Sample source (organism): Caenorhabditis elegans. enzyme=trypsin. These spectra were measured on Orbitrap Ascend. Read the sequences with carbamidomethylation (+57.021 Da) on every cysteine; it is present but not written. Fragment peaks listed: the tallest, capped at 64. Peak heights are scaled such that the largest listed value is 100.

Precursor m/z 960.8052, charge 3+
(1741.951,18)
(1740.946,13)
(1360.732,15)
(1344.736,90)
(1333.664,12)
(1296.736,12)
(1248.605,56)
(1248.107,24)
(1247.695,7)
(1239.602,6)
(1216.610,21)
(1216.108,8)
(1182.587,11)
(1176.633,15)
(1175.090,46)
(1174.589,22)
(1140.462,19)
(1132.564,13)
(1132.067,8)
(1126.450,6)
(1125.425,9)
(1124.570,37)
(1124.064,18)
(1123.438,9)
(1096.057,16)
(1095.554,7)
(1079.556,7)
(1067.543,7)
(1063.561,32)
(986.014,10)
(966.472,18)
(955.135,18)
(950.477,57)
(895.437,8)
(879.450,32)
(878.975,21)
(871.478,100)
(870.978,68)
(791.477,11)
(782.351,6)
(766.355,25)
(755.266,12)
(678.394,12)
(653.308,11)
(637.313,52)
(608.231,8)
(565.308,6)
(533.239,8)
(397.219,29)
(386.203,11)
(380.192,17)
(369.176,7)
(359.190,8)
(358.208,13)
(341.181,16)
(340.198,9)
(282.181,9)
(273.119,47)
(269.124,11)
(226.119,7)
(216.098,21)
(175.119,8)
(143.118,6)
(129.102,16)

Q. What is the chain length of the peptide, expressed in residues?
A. 27 amino acid residues.

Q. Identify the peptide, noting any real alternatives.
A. TNGIM(+15.99)TGGYNDPGNKPALIALEPMYAR [high]

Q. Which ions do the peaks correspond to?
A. 871.48 y16^2+ isotope; 1344.74 y12; 870.98 y16^2+; 950.48 y8; 1248.61 y23^2+ isotope; 637.31 y5; 273.12 b3; 1175.09 y22^2+ isotope; 1124.57 y21^2+ isotope; 1063.56 y9; 397.22 PGNK internal; 766.36 y6; 1248.11 y23^2+; 1174.59 y22^2+; 216.10 b2; 1216.61 y23-CH4SO^2+ isotope; 1140.46 b11; 955.14 precursor-NH3^3+; 1124.06 y21^2+; 1741.95 y16 isotope; 1096.06 y20^2+ isotope; 1740.95 y16; 358.21 a4; 269.12 PGN internal; 386.20 b4; 282.18 PAL internal; 1123.44 b11-NH3; 340.20 NKP internal; 175.12 y1; 533.24 b5; 1216.11 y23-CH4SO^2+; 1095.55 y20^2+; 369.18 b4-NH3; 1239.60 y23-NH3^2+; 565.31 PGNKPA internal

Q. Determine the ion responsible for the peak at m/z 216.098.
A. You are looking at b2 at m/z 216.098, which corresponds to the first 2 residues (TN), charge 1+.